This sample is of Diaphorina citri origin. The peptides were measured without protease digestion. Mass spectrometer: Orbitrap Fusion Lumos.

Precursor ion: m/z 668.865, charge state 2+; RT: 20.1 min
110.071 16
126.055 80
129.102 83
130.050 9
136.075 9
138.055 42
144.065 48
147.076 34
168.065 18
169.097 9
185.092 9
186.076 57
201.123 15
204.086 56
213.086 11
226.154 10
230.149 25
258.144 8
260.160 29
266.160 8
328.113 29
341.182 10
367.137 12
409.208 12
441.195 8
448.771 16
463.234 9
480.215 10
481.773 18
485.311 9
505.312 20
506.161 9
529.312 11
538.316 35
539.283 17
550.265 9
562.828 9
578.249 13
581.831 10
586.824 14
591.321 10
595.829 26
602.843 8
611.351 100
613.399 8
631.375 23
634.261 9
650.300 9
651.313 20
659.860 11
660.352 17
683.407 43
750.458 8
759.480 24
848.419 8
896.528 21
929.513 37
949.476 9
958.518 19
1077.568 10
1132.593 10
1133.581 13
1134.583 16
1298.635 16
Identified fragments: y1 +Q at 147.08; y2 +I at 260.16; y6 at 631.38; y7 +K at 759.48; y8 +H at 896.53; y8²⁺ at 448.77; y9²⁺ +L at 505.31; y10²⁺ +D at 562.83; y11²⁺ +P at 611.35; b2 +DP at 213.09; b3 +D at 328.11; b4 +L at 441.20; b5 +H at 578.25; b8 +KAA at 848.42; b9 +T at 949.48; b10 +K at 1077.57; b10²⁺ at 539.28; b11²⁺ +I at 595.83; y1-NH3 at 130.05; y11-NH3²⁺ at 602.84; b11-H2O²⁺ at 586.82; a2 at 185.09; a5 at 550.27; precursor-H2O²⁺ at 659.86; precursor-NH3²⁺ at 660.35; internal PDLHK at 591.32; Imm-H at 110.07
Match: DPDLHKAATKIQ (99%)
Molecular formula: C58H97N17O19
Calculated monoisotopic mass: 1335.7147 Da
Explained intensity: 38%
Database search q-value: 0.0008
From protein: Neuromodulin (LOC103524910, A0A3Q0IMV4)
Order not fixed by the main ion series: none